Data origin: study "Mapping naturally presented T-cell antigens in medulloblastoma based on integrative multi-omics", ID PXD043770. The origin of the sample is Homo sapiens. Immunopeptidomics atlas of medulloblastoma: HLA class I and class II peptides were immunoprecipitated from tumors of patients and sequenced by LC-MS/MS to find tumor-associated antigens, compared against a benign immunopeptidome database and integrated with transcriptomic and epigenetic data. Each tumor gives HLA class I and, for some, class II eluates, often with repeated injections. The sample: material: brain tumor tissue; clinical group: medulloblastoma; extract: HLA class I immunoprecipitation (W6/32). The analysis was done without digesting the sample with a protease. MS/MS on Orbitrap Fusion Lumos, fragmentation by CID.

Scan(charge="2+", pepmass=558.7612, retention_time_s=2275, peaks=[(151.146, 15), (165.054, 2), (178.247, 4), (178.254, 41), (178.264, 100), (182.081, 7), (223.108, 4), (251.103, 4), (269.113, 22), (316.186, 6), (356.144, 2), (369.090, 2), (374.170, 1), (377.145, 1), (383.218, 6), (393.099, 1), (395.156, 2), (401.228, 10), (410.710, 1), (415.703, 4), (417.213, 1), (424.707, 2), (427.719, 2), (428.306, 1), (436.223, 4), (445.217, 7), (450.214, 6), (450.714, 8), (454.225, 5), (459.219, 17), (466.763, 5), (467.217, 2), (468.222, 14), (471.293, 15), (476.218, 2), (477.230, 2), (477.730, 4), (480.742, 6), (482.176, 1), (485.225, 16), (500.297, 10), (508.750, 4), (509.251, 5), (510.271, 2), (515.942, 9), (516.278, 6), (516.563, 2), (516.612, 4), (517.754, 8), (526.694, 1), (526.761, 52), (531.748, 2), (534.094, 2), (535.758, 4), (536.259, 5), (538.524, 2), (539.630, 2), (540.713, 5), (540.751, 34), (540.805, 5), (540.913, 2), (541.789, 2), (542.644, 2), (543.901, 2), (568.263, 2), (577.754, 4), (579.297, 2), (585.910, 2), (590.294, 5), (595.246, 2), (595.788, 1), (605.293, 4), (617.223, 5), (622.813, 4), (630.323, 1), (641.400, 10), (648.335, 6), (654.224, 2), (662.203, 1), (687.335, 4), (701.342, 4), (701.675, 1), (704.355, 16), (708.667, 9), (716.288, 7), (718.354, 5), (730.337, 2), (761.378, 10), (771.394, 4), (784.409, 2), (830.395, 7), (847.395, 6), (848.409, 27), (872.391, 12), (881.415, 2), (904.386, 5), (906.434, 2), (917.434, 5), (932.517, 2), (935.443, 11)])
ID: FPRVGM[Oxidation]GSSY, secure
Chemical formula: C49H73N13O15S
Share of listed intensity explained: 38%
Bonds covered: 8 of 9
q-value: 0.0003
Organism: Homo sapiens
Observed mass: 1115.508 Da
Order not shown by the fragments: G5-M6
Fragment assignments:
mz,ion
526.761,prec-CH4SO^2
848.409,b8
269.113,y2
459.219,b9-H2O^2
704.355,b6
485.225,y9^2
468.222,b9^2
872.391,y8
935.443,b9
401.228,b3
500.297,b4
761.378,b7
830.395,b8-H2O
716.288,y7
182.081,y1
383.218,b3-H2O
917.434,b9-H2O
617.223,y6
251.103,y2-H2O
415.703,b8-H2O^2
356.144,y3
784.409,b8-CH4SO
424.707,b8^2
395.156,y4-H2O
476.218,y9-H2O^2